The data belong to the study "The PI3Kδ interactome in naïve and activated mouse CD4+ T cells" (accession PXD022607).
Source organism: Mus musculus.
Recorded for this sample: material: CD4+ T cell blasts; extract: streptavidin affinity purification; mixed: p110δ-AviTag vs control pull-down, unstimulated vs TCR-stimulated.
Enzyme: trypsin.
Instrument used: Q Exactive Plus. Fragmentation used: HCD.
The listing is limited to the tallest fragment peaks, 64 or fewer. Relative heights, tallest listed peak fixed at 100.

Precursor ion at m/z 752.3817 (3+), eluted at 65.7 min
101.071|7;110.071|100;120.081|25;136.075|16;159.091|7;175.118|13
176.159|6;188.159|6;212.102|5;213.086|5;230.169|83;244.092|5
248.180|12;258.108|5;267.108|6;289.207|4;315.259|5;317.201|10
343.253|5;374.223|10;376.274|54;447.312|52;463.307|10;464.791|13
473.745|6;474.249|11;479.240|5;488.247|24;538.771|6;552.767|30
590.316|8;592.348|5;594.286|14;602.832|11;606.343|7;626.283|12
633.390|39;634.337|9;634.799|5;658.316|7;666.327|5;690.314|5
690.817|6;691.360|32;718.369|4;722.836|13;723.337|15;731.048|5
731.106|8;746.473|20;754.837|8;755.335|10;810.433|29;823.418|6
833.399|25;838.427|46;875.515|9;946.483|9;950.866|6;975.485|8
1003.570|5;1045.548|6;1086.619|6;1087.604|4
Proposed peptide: [TMT6plex]-C[Carbamidomethyl]TVQDLVQATSAC[Carbamidomethyl]ESK[TMT6plex] (0.90)
Molecular formula: C87[13C]8H161N23[15N]2O33S2; Explained intensity: 23%; Bonds covered: 9 of 15; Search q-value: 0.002; From protein: E3 ubiquitin-protein ligase RNF213 (Rnf213, E9Q555); Position in protein: 1698-1713; Species: Mus musculus; Precursor neutral mass: 2254.123 Da; Stretches of unproven order: C1-V3, Q8-S11, A12-C13
Identified fragments:
101.071|7 immonium Q;110.071|100 unknown;120.081|25 unknown;136.075|16 unknown;159.091|7 unknown;175.118|13 unknown
176.159|6 unknown;188.159|6 unknown;212.102|5 unknown;213.086|5 unknown;230.169|83 cleaved tag;244.092|5 unknown
248.180|12 unknown;258.108|5 unknown;267.108|6 unknown;289.207|4 unknown;315.259|5 unknown;317.201|10 unknown
343.253|5 unknown;374.223|10 unknown;376.274|54 y1;447.312|52 unknown;463.307|10 y2;464.791|13 unknown
473.745|6 unknown;474.249|11 unknown;479.240|5 unknown;488.247|24 unknown;538.771|6 unknown;552.767|30 unknown
590.316|8 b3;592.348|5 y3;594.286|14 unknown;602.832|11 unknown;606.343|7 unknown;626.283|12 unknown
633.390|39 unknown;634.337|9 unknown;634.799|5 unknown;658.316|7 unknown;666.327|5 unknown;690.314|5 unknown
690.817|6 unknown;691.360|32 unknown;718.369|4 b4;722.836|13 unknown;723.337|15 unknown;731.048|5 unknown
731.106|8 unknown;746.473|20 unknown;754.837|8 unknown;755.335|10 unknown;810.433|29 unknown;823.418|6 y5
833.399|25 b5;838.427|46 unknown;875.515|9 unknown;946.483|9 b6;950.866|6 unknown;975.485|8 unknown
1003.570|5 unknown;1045.548|6 b7;1086.619|6 unknown;1087.604|4 unknown
Likely co-fragmented peptide: [TMT6plex]-SGPYGFHEM[Oxidation]QELWAK[TMT6plex]/3 at m/z 752.05, with 374.223 b2, 447.312 y2, 633.390 y3, 634.337 b4, 691.360 b5, 746.473 y4, 838.427 b6, 875.515 y5, 975.485 b7, 1003.570 y6